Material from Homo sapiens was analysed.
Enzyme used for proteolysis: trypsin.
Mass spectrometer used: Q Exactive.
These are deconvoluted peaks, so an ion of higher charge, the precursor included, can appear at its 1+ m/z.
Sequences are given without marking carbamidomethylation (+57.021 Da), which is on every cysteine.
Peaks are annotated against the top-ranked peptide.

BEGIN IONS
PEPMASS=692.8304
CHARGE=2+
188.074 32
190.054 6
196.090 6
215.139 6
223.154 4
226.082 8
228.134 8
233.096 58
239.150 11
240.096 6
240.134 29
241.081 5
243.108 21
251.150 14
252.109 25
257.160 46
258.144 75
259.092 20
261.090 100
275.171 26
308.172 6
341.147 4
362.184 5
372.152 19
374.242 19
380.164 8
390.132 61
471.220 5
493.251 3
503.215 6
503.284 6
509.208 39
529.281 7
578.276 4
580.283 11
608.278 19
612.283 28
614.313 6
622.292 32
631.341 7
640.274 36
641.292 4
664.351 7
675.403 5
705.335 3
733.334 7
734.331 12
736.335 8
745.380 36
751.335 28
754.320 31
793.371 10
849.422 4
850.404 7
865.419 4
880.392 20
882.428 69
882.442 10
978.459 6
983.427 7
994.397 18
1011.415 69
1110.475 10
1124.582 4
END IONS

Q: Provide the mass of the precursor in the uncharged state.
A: 1383.646 Da [(m/z − 1.00728) × 2].

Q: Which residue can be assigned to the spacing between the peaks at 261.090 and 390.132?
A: The distance between the peaks is 129.042, which fits the residue mass of glutamate (E), 129.043.

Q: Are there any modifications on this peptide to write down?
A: No reportable modification.

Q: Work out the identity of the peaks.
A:
mz,ion
261.090,b2
258.144,y2-NH3
1011.415,b8
390.132,b3
233.096,a2
257.160,y2-H2O
509.208,int. HNQE
640.274,b5
745.380,y6
754.320,b6
612.283,a5
275.171,y2
252.109,int. HN
243.108,int. NQ
259.092,int. EE
374.242,y3
372.152,int. NQE
994.397,b8-NH3
251.150,int. LH
1110.475,b9
882.442,y7
380.164,int. HNQ
228.134,int. VQ
631.341,y5
983.427,a8
614.313,y5-NH3
503.215,b4
503.284,y4
471.220,int. NQEV
241.081,int. EE-H2O
223.154,int. LH-CO
1124.582,y9
865.419,y7-NH3
493.251,int. LHNQ

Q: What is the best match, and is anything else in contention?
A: MEELHNQEVQK, near certain, 99%

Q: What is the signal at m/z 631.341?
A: The ion at m/z 631.341 is y5, corresponding to the last 5 residues (QEVQK), charge 1+.

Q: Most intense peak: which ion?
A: Ion: b2. m/z: 261.090. Corresponds to the first 2 residues (ME), charge 1+.

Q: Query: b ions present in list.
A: b2, b3, b4, b5, b6, b8 and b9.